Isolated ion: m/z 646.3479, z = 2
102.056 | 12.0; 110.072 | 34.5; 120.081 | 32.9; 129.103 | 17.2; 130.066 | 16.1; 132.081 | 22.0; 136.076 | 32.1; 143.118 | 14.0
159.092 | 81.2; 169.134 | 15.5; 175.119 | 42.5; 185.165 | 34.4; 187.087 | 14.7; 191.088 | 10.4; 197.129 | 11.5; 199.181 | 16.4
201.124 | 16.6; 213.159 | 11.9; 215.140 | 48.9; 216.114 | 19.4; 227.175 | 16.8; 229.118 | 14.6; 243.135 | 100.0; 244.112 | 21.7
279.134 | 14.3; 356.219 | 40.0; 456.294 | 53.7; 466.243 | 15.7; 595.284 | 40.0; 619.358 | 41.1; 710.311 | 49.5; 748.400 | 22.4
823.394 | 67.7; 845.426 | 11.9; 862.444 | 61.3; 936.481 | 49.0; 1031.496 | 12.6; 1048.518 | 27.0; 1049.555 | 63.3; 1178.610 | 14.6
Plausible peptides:
1) IELLLDEGSFR	99%
PTMs: none
Molecular formula: C58H94N14O19
Mass error: -0.6 ppm
Intensity explained: 46%
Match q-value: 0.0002
From protein: Propionyl-CoA carboxylase beta chain 5 (accD1, A0ABY3YZI9)
Position in protein: 52-62
Precursor neutral mass: 1290.681 Da
Marked peaks: imm E = 102.056 | imm F = 120.081 | y1 = 175.119 | internal LL-CO = 199.181 | internal LD-CO = 201.124 | a2 = 215.140 | internal LL = 227.175 | internal LD = 229.118 | b2 = 243.135 | b3 = 356.219 | y4 = 466.243 | y5 = 595.284 | y6 = 710.311 | y7 = 823.394 | y8 = 936.481 | y10 = 1178.610

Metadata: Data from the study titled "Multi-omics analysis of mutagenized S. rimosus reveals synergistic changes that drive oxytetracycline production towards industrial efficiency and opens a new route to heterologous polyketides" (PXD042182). Organism of origin: Streptomyces rimosus subsp. rimosus. Experimental condition: material: cells. The enzyme used for digestion was trypsin. The instrument in this experiment was Q Exactive HF. Fragments with a clear isotope pattern were recalculated as singly charged ions.